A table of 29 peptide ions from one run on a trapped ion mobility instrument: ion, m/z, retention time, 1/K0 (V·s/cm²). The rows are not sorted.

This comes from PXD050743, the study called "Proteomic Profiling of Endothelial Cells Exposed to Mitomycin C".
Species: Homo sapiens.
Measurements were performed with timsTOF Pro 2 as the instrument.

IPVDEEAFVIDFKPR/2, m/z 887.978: 48.6 min, 1/K0 1.163
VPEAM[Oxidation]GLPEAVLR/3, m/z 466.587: 48.7 min, 1/K0 0.731
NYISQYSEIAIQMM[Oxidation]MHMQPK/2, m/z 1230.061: 57.5 min, 1/K0 1.406
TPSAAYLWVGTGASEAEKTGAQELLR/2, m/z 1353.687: 51.2 min, 1/K0 1.437
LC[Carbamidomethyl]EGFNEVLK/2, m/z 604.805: 30.0 min, 1/K0 0.909
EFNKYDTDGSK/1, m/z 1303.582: 7.5 min, 1/K0 1.543
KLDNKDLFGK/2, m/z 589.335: 13.7 min, 1/K0 0.928
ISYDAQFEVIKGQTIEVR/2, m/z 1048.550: 39.3 min, 1/K0 1.205
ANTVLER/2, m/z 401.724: 10.5 min, 1/K0 0.723
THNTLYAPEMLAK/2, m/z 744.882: 26.3 min, 1/K0 1.067
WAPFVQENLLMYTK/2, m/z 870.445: 56.4 min, 1/K0 1.119
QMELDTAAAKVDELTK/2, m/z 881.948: 33.9 min, 1/K0 1.125
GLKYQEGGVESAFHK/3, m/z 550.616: 16.8 min, 1/K0 0.858
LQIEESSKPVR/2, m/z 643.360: 12.0 min, 1/K0 0.951
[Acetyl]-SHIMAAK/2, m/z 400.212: 23.3 min, 1/K0 0.782
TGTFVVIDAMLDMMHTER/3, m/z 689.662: 62.2 min, 1/K0 0.920
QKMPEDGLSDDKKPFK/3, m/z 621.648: 12.8 min, 1/K0 0.841
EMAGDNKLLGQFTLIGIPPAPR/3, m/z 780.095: 57.2 min, 1/K0 1.040
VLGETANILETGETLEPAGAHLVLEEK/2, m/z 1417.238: 53.4 min, 1/K0 1.450
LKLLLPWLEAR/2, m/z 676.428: 57.7 min, 1/K0 0.990
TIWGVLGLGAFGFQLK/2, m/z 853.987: 63.3 min, 1/K0 1.185
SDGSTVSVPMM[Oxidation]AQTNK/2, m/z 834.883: 17.5 min, 1/K0 1.031
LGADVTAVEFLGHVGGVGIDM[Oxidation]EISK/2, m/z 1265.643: 55.4 min, 1/K0 1.433
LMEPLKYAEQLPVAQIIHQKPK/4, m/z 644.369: 51.5 min, 1/K0 0.897
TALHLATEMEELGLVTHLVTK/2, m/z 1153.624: 57.4 min, 1/K0 1.370
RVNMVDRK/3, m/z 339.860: 5.9 min, 1/K0 0.677
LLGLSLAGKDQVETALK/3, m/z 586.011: 43.1 min, 1/K0 0.825
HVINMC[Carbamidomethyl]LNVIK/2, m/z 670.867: 32.9 min, 1/K0 0.981
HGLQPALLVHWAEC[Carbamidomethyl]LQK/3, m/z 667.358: 51.1 min, 1/K0 0.961